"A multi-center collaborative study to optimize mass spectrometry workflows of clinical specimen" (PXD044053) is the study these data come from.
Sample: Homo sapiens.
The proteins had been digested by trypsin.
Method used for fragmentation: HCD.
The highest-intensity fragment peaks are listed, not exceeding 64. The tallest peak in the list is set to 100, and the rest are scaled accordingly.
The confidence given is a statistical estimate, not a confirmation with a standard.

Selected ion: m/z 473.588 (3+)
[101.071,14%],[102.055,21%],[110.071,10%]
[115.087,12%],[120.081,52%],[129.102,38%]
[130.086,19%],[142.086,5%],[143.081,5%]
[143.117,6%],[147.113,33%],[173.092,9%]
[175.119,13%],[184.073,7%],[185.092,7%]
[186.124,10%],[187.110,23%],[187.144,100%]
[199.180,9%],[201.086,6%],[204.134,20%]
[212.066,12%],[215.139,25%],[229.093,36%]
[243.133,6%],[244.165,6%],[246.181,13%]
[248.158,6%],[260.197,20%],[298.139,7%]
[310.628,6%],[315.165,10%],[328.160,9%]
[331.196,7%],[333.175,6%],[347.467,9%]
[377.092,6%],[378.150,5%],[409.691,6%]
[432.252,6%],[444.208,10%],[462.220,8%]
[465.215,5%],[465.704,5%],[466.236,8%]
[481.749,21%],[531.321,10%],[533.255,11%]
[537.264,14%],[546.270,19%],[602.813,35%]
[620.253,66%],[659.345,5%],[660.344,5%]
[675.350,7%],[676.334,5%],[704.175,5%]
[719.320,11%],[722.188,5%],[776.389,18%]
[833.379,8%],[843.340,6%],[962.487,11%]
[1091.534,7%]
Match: TLIEK[Carboxymethyl]TNEERK
Estimated confidence: 0.75
Runners-up: none
Fragment matches: y1 (147.113), y3 (432.252), y6 (776.389), y7 (962.487), y7(2+) (481.749), y8 (1091.534), y8(2+) (546.270), y9(2+) (602.813), b2 (215.139), y1-H2O (129.102), y1-NH3 (130.086), y8-H2O(2+) (537.264), a2 (187.144), imm. E (102.055)